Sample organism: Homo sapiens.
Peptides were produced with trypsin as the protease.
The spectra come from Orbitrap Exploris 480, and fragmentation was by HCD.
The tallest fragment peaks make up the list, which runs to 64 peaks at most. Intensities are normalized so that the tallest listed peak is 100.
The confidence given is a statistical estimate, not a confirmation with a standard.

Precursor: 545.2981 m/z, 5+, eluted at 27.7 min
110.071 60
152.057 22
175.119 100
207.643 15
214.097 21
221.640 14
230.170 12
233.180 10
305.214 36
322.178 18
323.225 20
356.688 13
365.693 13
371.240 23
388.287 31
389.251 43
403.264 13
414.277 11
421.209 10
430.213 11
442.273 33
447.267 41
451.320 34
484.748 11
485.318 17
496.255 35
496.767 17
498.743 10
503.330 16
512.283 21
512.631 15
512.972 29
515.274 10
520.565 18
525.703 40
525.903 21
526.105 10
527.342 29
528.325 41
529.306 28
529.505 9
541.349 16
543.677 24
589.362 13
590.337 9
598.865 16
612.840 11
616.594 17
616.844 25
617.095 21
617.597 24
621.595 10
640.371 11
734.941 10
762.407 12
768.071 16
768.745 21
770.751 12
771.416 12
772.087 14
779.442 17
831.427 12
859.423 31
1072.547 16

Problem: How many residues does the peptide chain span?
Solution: 12 amino acid residues.

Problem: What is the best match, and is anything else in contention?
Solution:
* [+304.2071]-HSNSEHK[+304.2071]DS[+79.9663]EK[+304.2071]K[+304.2071] - secure, 99%

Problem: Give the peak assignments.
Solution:
110.071  imm. H
221.640  b1^2
305.214  intact tag
322.178  b3^2
356.688  b4-H2O^2
365.693  b4^2
414.277  a1
421.209  b5-H2O^2
430.213  b5^2
442.273  b1
451.320  y1
498.743  b6^2
515.274  b8^3
525.703  precursor-H3PO4^5
525.903  precursor-H3PO4^5 M+1
526.105  precursor-H3PO4^5 M+2
529.306  b2
541.349  y4-H3PO4^2
590.337  y4^2
598.865  y5-H3PO4^2
831.427  a5
859.423  b5

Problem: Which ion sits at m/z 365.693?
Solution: What appears at m/z 365.693 is b4^2, namely the first 4 residues (HSNS), charge 2+.

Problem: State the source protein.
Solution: DNA topoisomerase 1 (TOP1, P11387), residues 49 to 60.